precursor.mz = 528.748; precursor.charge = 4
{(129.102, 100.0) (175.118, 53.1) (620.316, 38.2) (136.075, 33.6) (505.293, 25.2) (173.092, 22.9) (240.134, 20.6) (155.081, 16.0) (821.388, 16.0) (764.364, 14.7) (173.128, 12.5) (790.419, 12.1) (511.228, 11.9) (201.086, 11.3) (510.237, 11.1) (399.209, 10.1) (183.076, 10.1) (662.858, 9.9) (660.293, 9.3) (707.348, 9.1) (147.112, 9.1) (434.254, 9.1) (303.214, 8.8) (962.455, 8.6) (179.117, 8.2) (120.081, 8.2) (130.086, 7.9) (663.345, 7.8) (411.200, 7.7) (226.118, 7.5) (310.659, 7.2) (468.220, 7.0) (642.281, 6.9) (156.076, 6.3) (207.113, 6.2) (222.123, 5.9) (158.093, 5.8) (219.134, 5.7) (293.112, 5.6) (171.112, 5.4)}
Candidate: EAYEKGIEAEGNGGSDAMKR, confident
Explained intensity: 51%
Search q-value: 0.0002
Annotation:
{(129.102, 100.0)[unknown] (175.118, 53.1)[y(1)+] (620.316, 38.2)[y(5)+] (136.075, 33.6)[imm(Y)] (505.293, 25.2)[y(4)+] (173.092, 22.9)[a(2)+] (240.134, 20.6)[unknown] (155.081, 16.0)[unknown] (821.388, 16.0)[y(8)+] (764.364, 14.7)[y(7)+] (173.128, 12.5)[unknown] (790.419, 12.1)[unknown] (511.228, 11.9)[unknown] (201.086, 11.3)[b(2)+] (510.237, 11.1)[unknown] (399.209, 10.1)[unknown] (183.076, 10.1)[b(2)-H2O+] (662.858, 9.9)[unknown] (660.293, 9.3)[b(6)-H2O+] (707.348, 9.1)[y(6)+] (147.112, 9.1)[unknown] (434.254, 9.1)[y(3)+] (303.214, 8.8)[y(2)+] (962.455, 8.6)[unknown] (179.117, 8.2)[unknown] (120.081, 8.2)[unknown] (130.086, 7.9)[unknown] (663.345, 7.8)[unknown] (411.200, 7.7)[y(8)++] (226.118, 7.5)[unknown] (310.659, 7.2)[y(5)++] (468.220, 7.0)[y(9)++] (642.281, 6.9)[unknown] (156.076, 6.3)[unknown] (207.113, 6.2)[unknown] (222.123, 5.9)[unknown] (158.093, 5.8)[y(1)-NH3+] (219.134, 5.7)[unknown] (293.112, 5.6)[internal YE] (171.112, 5.4)[internal GI]}

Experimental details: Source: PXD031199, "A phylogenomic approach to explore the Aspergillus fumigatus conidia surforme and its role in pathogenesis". Conditions of this sample: material: conidial surface peptides (trypsin shaving); medium: potato dextrose agar. Proteins were subjected to digestion with trypsin. Note that the instrument was Q Exactive HF.